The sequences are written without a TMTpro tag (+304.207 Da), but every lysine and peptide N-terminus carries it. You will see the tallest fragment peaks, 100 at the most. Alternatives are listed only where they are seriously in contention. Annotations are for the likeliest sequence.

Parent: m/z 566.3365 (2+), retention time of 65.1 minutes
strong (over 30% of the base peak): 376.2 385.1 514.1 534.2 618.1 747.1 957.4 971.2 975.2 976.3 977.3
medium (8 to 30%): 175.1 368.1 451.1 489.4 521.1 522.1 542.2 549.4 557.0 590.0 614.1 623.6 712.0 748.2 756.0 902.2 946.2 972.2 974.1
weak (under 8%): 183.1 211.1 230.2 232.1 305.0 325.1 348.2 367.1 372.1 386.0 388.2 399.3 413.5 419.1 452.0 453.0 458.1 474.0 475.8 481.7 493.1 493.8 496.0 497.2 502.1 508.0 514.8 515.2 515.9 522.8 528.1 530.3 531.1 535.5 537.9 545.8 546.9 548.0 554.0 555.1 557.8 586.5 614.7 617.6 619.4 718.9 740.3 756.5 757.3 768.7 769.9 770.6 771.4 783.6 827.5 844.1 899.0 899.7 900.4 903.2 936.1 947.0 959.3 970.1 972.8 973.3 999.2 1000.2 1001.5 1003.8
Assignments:
* 175.1 = y1 +R
* 385.1 = y3 +PI
* 514.1 = y4 +E
* 756.0 = y6 +LE
* 376.2 = b1 +A
* 489.4 = b2 +L
* 618.1 = b3 +E
* 747.1 = b4 +E
* 957.4 = b6 +PI
* 368.1 = y3-NH3
* 557.0 = precursor-H2O 2+
* 386.0 = y3 13C
* 748.2 = b4 13C
Call: ALEEPIR
Certainty: 98%
Other contenders: none found
Elemental formula: C44[13C]7H87N11[15N]2O15
Theoretical neutral mass: 1130.6620 Da
Precursor error: -3.1 ppm
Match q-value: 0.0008
Observed mass: 1130.658 Da

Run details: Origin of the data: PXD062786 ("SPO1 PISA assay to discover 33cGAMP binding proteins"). The sample was sourced from Bacillus phage SPO1. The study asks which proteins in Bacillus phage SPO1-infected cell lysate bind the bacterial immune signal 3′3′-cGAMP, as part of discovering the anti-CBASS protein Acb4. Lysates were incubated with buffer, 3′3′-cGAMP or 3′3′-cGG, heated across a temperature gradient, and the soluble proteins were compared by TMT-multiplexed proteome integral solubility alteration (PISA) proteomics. The sample: material: phage-infected cell lysate; extract: soluble protein after heat treatment (PISA); multiplexed conditions: buffer control, 3′3′-cGAMP 200 µM, 3′3′-cGG 200 µM; heat gradient 48–58 °C. Digestion enzyme: trypsin. Data were collected with CID fragmentation on Orbitrap Eclipse. Low-resolution MS/MS; allow 0.5 m/z on fragment masses.